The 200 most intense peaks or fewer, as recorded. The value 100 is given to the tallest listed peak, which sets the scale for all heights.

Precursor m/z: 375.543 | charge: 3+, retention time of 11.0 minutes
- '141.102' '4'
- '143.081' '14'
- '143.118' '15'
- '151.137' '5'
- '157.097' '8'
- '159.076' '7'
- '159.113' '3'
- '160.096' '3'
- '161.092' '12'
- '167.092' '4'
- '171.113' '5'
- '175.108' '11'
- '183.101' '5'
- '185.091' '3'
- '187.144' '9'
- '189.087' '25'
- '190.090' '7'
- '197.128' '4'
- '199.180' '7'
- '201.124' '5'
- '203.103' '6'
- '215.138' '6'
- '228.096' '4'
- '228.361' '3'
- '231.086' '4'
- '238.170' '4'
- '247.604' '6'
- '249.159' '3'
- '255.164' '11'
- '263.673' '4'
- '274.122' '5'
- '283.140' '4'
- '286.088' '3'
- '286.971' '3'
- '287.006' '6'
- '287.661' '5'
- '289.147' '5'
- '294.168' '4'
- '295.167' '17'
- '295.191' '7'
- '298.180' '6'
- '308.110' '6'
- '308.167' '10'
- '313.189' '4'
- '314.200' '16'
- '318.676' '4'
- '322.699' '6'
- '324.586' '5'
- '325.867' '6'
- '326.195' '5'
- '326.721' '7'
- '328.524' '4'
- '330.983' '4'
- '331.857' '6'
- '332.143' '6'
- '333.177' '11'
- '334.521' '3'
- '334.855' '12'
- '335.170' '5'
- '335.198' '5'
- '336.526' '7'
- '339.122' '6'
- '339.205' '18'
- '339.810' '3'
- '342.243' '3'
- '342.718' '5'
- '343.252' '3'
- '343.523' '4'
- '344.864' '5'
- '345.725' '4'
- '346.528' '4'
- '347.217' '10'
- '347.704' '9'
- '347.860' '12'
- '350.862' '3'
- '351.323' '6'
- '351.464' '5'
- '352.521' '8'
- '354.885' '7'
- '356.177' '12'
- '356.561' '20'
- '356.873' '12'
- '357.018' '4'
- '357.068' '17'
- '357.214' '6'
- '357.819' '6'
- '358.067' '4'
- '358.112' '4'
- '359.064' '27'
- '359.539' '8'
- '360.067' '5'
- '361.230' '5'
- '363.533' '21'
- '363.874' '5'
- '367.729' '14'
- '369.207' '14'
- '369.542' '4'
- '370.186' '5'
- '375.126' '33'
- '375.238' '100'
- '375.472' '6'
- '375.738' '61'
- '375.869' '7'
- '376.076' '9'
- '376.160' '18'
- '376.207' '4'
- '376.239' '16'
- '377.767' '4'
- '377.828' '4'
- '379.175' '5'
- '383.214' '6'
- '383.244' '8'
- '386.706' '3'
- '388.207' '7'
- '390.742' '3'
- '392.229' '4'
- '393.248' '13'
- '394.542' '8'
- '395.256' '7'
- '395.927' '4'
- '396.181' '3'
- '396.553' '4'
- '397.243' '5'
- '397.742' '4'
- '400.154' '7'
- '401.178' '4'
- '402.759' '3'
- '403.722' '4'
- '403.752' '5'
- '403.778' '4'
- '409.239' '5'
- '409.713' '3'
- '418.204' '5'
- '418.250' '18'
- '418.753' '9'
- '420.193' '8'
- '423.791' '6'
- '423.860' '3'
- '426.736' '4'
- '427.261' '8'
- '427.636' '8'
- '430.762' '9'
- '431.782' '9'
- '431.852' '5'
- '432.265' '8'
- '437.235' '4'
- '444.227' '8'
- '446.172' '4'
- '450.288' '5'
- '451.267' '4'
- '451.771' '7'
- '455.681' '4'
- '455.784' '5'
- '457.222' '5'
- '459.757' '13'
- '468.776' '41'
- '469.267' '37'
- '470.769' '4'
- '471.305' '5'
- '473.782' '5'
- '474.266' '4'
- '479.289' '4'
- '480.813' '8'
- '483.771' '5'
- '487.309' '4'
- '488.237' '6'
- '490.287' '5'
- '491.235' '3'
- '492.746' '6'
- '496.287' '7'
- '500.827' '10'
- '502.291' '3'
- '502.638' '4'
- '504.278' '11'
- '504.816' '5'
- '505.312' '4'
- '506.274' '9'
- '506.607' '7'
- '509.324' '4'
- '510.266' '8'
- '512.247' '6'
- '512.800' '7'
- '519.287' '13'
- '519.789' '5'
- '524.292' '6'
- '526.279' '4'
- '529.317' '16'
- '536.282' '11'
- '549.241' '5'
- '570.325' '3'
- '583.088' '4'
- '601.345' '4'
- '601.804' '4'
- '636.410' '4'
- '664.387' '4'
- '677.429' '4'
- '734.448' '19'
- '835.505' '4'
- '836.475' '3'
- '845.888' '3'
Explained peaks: nothing assigned
Candidate sequences: no peptide assigned
Neutral mass: 1123.607 Da

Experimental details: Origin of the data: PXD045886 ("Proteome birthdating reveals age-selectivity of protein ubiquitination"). Biological source: Homo sapiens. Sample conditions: treatment: vehicle (DMSO). Digestion enzyme: trypsin. Note that the data were acquired on Orbitrap Fusion Lumos with HCD fragmentation.